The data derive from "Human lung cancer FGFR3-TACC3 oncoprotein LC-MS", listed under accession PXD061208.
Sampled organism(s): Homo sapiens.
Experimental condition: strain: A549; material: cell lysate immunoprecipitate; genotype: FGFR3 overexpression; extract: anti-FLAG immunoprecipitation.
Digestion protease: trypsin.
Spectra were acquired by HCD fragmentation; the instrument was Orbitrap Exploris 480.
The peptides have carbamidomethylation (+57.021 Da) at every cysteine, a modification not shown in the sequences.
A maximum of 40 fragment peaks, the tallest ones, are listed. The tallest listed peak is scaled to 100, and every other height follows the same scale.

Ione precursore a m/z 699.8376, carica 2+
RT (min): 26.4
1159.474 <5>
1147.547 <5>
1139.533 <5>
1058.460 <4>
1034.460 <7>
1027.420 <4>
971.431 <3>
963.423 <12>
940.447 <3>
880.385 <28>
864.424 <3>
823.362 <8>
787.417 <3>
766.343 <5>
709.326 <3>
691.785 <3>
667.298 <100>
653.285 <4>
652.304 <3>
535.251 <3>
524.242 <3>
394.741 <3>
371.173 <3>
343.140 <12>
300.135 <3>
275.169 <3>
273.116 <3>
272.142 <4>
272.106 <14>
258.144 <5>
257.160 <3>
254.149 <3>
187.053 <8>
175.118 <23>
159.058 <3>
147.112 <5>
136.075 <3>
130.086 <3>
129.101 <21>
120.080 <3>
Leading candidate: KMAQELYMEQK [90%]
Modifications: none | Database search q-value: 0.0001 | Source protein: Eukaryotic translation initiation factor 3 subunit B (EIF3B, P55884) | Residues: 762-772 | Precursor neutral mass: 1397.661 Da | Residues whose order the peaks leave open: K1-M2, A3-Q4, E5-Y7, M8-E9
Peak assignments: y1-H2O 129.101 | y1-NH3 130.086 | immonium Y 136.075 | y1 147.112 | y2-H2O 257.160 | y2-NH3 258.144 | y2 275.169 | y4 535.251 | b7 864.424 | y7 940.447 | y9 1139.533